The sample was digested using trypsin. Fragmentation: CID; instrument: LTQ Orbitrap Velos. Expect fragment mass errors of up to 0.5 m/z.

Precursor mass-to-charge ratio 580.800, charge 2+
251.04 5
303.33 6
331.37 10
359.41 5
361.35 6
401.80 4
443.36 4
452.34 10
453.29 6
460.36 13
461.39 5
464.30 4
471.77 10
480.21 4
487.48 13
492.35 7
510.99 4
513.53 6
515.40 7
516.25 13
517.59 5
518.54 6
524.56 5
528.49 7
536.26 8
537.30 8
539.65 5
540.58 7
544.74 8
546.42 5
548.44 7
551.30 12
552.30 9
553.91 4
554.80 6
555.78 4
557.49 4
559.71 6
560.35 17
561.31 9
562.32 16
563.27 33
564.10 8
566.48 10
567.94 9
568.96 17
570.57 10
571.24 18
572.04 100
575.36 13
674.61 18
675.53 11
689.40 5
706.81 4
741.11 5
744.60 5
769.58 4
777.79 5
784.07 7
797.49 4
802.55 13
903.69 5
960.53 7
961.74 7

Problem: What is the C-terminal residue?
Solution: The residue is arginine (R).

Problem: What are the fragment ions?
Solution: 331.37 y3; 460.36 y4; 575.36 y5; 674.61 y6; 802.55 y7; 401.80 y7^2; 452.34 y8^2; 960.53 y9; 359.41 b4; 487.48 b5; 557.49 y5-18; 572.04 precursor-18^2; 461.39 y4 isotope

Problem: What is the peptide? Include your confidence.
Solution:
#1 LSGTQVDEGVR, 0.99

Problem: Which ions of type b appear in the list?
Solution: b4 and b5.